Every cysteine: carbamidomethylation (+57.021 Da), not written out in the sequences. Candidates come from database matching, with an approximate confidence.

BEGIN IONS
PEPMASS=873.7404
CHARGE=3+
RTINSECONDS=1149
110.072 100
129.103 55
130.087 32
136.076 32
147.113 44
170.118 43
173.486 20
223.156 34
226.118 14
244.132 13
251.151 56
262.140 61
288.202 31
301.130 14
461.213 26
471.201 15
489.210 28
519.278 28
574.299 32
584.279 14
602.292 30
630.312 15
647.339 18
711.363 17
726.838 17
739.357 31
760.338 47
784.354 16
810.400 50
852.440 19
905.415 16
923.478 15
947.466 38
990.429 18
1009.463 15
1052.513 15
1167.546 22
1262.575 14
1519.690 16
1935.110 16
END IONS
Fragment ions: 147.113 y1; 262.140 y2; 519.278 y5; 647.339 y6; 810.400 y7; 947.466 y8; 726.838 y11(2+); 784.354 y12(2+); 1009.463 y16(2+); 489.210 b4; 602.292 b5; 739.357 b6; 852.440 b7; 923.478 b8; 1052.513 b9; 1167.546 b10; 584.279 b10(2+); 905.415 b14(2+); 129.103 y1-H2O; 130.087 y1-NH3; 244.132 y2-H2O; 630.312 y6-NH3; 471.201 b4-H2O; 461.213 a4; 574.299 a5; 711.363 a6; 223.156 int(HL-CO); 251.151 int(HL); 301.130 int(HY); 110.072 H immonium; 136.076 Y immonium
Likeliest peptide: YSTHLHLAEDCMK[hydroxyisobutyryl]HYQGTVDK (probable)
Modifications: hydroxyisobutyrylation on K13
Monoisotopic mass: 2618.1894 Da
Mass error: +3.8 ppm
Intensity explained: 81%
Bond coverage: 13 of 20
From protein: Syntaxin-binding protein 1 (Stxbp1, O08599)
Location: 344-364
Precursor neutral mass: 2618.199 Da
Order taken from the database: Y1-H4, C11-K13, G17-V19

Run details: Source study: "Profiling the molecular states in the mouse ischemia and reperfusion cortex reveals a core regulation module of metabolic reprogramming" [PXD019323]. Organism: Mus musculus. Digestion enzyme: trypsin. Precursors were fragmented using HCD; instrument: Q Exactive Plus.